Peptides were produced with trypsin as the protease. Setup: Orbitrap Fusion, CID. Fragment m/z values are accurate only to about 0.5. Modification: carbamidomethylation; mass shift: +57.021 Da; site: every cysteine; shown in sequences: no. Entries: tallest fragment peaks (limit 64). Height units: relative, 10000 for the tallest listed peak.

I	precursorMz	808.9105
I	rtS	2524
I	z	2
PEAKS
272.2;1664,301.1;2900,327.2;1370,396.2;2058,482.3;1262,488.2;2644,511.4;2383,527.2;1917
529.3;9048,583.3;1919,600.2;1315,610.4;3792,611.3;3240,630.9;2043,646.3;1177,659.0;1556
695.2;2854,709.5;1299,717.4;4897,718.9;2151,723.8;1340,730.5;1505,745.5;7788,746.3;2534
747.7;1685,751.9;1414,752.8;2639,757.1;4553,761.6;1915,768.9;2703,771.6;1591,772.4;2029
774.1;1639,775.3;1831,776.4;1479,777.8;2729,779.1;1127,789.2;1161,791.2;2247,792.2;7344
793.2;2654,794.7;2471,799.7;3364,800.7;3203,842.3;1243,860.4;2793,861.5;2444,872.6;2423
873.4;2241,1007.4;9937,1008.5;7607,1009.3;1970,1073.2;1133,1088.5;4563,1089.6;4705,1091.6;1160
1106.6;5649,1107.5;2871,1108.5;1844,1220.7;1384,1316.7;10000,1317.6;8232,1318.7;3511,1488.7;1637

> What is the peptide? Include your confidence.
1) KGDPIVFDTDEQPR (0.99)

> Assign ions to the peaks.
272.2 -> y2 | 301.1 -> b3 | 511.4 -> b5 | 529.3 -> y4 | 610.4 -> b6 | 659.0 -> y11²⁺ | 745.5 -> y6 | 799.7 -> precursor-H2O²⁺ | 860.4 -> y7 | 872.6 -> b8 | 1007.4 -> y8 | 1008.5 -> y8 isotope | 1088.5 -> b10 | 1106.6 -> y9 | 1107.5 -> y9 isotope | 1316.7 -> y11 | 1317.6 -> y11 isotope | 1488.7 -> y13

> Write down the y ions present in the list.
y2, y4, y6, y7, y8, y9, y11 and y13.

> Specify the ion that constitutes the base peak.
The peak at m/z 1316.7 belongs to y11, i.e. the last 11 residues (PIVFDTDEQPR), charge 1+.

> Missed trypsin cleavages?
1 missed: after K1.

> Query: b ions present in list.
b3, b5, b6, b8 and b10.